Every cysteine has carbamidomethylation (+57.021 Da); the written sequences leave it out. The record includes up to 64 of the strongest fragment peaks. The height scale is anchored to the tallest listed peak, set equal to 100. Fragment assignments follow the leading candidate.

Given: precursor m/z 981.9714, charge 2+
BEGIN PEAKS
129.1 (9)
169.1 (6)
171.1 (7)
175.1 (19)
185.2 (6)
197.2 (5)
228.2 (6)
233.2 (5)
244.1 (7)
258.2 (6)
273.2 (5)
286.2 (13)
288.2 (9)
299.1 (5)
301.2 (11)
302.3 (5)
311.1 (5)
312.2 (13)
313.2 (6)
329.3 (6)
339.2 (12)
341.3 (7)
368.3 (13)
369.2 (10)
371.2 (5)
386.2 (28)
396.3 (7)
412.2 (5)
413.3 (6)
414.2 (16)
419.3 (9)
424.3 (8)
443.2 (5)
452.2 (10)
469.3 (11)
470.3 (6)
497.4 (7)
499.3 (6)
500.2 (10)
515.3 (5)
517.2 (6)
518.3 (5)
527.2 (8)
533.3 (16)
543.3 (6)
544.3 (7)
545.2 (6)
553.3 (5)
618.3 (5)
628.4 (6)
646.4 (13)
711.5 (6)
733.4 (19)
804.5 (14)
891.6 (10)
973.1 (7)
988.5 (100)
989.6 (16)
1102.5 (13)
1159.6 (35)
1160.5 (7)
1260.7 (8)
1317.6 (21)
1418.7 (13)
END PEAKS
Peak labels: 129.1 b_2, 175.1 y_1, 244.1 b_3, 273.2 a_4, 288.2 y_2, 301.2 b_4, 386.2 a_5, 396.3 b_5-H2O, 414.2 b_5, 419.3 y_3, 515.3 y_4-H2O, 517.2 a_6, 527.2 b_6-H2O, 533.3 y_4, 545.2 b_6, 618.3 a_7, 646.4 y_5 or b_7, 733.4 y_6, 804.5 y_7 or b_9, 891.6 y_8, 973.1 precursor-H2O²⁺, 988.5 y_9, 989.6 y_9 13C, 1102.5 y_10, 1159.6 y_11, 1160.5 y_11 13C, 1260.7 y_12, 1317.6 b_15 or y_13, 1418.7 y_14
Peptide call: GAN[Deamidated]GLMTGTGNPSASINMIR
Estimated confidence: 0.98
Lower-ranked matches: none in contention
Monoisotopic mass: 1961.9299 Da | Mass error: -0.8 ppm | Intensity explained: 64% | Measured neutral mass: 1961.928 Da

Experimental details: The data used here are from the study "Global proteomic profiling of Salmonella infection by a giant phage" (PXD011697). Sample conditions: organism: Salmonella enterica serovar Typhimurium; material: cells; medium: M9CA medium with glucose. For digestion, trypsin was used. Tandem mass spectra were obtained on Orbitrap Fusion Lumos. Low-resolution MS/MS; allow 0.5 m/z on fragment masses.